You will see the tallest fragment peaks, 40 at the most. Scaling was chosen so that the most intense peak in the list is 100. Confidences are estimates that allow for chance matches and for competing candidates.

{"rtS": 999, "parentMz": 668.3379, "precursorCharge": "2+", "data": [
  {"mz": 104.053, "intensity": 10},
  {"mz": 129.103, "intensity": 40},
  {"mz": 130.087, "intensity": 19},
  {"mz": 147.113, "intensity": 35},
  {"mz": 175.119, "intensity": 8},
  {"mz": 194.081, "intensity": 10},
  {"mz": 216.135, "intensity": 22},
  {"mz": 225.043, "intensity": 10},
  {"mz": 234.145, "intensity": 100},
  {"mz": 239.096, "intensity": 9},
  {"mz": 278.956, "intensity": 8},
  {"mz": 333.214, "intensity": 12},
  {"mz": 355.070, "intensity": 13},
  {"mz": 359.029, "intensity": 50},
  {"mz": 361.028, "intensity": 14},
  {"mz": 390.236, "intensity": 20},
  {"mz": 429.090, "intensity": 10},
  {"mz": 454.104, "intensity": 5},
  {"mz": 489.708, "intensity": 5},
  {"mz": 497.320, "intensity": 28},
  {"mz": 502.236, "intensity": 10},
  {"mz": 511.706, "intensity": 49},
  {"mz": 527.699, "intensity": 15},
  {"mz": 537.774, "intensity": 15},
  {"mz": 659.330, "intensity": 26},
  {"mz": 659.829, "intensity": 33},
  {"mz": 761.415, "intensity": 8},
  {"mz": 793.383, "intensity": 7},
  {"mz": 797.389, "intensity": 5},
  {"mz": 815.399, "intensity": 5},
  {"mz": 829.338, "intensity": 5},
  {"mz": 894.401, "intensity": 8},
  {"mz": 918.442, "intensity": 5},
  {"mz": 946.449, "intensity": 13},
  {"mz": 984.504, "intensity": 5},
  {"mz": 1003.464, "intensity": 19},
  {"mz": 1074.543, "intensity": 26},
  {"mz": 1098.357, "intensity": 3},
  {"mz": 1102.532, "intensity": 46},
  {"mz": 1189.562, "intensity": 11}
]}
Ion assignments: 234.145 (y(2)), 1102.532 (b(10)), 129.103 (y(1)-H2O), 147.113 (y(1)), 659.829 (precursor-NH3++), 659.330 (precursor-H2O++), 1074.543 (a(10)), 216.135 (y(2)-H2O), 390.236 (y(4)), 1003.464 (b(9)), 130.087 (y(1)-NH3), 946.449 (b(8)), 333.214 (y(3)), 1189.562 (b(11)), 502.236 (b(9)++), 104.053 (M immonium), 793.383 (y(8)), 815.399 (b(7)), 918.442 (a(8)), 797.389 (b(7)-H2O)
Top candidate: RKEENGTMGVSK
ID confidence: 99%
Mods: none
Mass error: -0.0 ppm
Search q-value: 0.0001
Source protein: THO complex subunit 2 (Thoc2, B1AZI6)
Taxon: Mus musculus
Precursor neutral mass: 1334.661 Da

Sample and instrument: The sample originates from Mus musculus. Sample conditions: material: nuclear extract; extract: GFP-trap immunoprecipitate. The digest was prepared with trypsin. Precursors were fragmented using HCD; instrument: Q Exactive HF-X.